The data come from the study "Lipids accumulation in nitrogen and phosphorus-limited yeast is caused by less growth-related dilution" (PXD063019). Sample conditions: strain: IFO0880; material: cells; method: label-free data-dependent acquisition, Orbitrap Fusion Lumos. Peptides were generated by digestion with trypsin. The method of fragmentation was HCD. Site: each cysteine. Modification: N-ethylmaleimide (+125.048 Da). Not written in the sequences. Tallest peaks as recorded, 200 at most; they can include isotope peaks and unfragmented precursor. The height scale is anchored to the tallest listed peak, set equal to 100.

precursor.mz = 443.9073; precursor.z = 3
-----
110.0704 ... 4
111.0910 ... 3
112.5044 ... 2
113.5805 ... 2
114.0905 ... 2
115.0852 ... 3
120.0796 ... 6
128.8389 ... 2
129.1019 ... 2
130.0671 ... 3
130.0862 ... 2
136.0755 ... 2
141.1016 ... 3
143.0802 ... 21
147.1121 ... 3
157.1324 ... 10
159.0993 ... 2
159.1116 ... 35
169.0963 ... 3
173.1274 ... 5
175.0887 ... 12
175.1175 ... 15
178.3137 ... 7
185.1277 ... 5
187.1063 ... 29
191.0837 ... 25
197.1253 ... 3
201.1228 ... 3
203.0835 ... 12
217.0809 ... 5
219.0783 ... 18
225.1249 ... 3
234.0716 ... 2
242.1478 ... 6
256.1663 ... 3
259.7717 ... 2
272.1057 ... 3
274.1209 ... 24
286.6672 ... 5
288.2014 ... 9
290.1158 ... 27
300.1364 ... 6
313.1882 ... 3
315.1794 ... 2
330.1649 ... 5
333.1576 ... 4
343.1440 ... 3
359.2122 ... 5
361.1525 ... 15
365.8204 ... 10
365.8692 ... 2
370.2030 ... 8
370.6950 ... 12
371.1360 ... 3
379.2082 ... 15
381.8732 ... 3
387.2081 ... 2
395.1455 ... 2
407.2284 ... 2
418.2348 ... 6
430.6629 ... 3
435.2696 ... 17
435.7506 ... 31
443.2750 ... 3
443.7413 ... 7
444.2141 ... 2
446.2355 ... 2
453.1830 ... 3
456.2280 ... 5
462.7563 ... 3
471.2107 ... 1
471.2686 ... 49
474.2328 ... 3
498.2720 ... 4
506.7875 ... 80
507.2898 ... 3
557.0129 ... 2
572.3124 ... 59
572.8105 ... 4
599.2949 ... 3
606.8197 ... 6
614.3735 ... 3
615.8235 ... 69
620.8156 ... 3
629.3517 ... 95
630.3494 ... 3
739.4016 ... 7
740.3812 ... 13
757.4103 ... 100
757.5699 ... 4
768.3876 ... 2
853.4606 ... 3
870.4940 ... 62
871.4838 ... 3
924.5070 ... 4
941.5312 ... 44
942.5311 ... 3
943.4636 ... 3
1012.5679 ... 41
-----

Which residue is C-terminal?
Arginine, symbol R.

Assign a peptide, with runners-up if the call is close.
VSMAALQGHFIR
P(correct): 99%

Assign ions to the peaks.
175.12 y1, 288.20 y2, 435.27 y3, 286.67 y4²⁺, 629.35 y5, 315.18 y5²⁺, 757.41 y6, 379.21 y6²⁺, 870.49 y7, 435.75 y7²⁺, 941.53 y8, 471.27 y8²⁺, 1012.57 y9, 506.79 y9²⁺, 572.31 y10²⁺, 381.87 y10³⁺, 615.82 y11²⁺, 187.11 b2, 370.70 y6-NH3²⁺, 853.46 y7-NH3, 924.51 y8-NH3, 462.76 y8-NH3²⁺, 498.27 y9-NH3²⁺, 606.82 y11-H2O²⁺, 169.10 b2-H2O, 300.14 b3-H2O, 740.38 b8-H2O, 159.11 a2, 115.09 AA-CO internal, 143.08 AA internal, 157.13 AL-CO internal, 175.09 MA-CO internal, 185.13 AL internal, 191.08 SM-CO internal, 203.08 MA internal, 219.08 SM internal, 242.15 LQ internal, 256.17 AAL internal, 272.11 SMA-H2O internal, 274.12 MAA internal, 290.12 SMA internal, 313.19 ALQ internal, 361.15 SMAA internal, 387.21 MAAL internal, 110.07 imm(H), 120.08 imm(F), 507.29 y9²⁺ iso1, 572.81 y10²⁺ iso1, 630.35 y5 iso1, 942.53 y8 iso1